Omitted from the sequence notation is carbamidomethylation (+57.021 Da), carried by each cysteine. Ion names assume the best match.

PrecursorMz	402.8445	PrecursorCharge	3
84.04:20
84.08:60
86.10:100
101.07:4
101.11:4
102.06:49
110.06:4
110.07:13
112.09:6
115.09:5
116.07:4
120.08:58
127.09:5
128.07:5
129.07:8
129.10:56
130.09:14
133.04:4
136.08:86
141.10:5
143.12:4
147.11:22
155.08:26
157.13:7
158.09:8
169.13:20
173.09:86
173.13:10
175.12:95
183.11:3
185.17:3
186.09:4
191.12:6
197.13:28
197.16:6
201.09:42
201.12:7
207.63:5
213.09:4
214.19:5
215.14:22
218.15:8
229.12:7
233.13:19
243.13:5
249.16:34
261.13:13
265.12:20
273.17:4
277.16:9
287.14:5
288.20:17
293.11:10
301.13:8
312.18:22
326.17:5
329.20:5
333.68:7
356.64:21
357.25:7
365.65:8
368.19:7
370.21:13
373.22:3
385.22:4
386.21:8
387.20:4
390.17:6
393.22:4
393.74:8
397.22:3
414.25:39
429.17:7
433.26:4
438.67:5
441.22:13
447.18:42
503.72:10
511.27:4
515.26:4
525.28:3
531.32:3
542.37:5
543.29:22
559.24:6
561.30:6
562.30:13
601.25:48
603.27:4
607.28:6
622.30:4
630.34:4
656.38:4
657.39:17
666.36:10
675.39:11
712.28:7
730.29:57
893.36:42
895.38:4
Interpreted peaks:
mz,ion
175.12,y1
312.18,y2
441.22,y3
601.25,y4
301.13,y4++
730.29,y5
365.65,y5++
893.36,y6
447.18,y6++
503.72,y7++
201.09,b2
158.09,y1-NH3
712.28,y5-H2O
356.64,y5-H2O++
438.67,y6-NH3++
559.24,y8-H2O++
173.09,a2
215.14,EI-CO internal
243.13,EI internal
249.16,IY-CO internal
265.12,YE-CO internal
277.16,IY internal
293.11,YE internal
84.04,immonium E-H2O
86.10,immonium L/I
102.06,immonium E
110.07,immonium H
112.09,immonium R-NH3
133.04,immonium C(cam)
136.08,immonium Y
Proposed peptides:
1. AEIYECEHR, probability 0.99
Modified residues: only the fixed ones
Molecular formula: C50H75N15O18S
Precursor error: -1.5 ppm
Bond coverage: 7 of 8
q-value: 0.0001

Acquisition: The sample analysed here came from Methylocystis hydrogenophila. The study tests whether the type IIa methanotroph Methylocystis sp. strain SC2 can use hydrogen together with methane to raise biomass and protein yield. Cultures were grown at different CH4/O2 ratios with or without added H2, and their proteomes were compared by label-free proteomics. Experimental condition: strain: SC2; material: cells. The protease here was trypsin. Instrument = Q Exactive.